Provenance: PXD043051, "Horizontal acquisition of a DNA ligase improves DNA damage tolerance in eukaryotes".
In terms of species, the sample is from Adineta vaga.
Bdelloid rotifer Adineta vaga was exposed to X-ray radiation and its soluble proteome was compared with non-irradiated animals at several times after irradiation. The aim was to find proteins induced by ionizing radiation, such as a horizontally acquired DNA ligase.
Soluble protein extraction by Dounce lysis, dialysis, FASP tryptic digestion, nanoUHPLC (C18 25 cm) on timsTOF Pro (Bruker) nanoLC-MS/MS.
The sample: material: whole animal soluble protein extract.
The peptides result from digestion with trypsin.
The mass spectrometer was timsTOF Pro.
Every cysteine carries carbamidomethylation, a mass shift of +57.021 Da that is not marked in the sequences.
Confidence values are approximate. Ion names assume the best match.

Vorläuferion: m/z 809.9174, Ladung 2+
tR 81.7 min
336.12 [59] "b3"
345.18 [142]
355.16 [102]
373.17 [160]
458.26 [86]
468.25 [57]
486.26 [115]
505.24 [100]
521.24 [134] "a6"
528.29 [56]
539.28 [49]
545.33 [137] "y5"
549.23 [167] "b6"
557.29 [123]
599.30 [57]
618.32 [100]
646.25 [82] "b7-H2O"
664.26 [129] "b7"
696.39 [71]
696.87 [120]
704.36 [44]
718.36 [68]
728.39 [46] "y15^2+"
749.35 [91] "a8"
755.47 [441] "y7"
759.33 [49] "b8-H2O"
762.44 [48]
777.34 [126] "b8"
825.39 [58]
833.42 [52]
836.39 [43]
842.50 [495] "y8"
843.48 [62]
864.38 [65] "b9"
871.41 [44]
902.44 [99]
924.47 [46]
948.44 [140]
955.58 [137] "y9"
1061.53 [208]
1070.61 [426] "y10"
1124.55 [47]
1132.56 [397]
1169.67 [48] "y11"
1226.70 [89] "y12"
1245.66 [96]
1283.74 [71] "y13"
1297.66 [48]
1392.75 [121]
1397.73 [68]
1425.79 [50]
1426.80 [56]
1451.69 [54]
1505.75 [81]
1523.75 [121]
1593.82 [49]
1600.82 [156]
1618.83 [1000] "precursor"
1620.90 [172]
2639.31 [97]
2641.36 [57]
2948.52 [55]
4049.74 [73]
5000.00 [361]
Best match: YGDGGVDISPIGDLLK (very high, 99%)
Bonds covered: 9 of 15
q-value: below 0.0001
Neutral mass: 1617.820 Da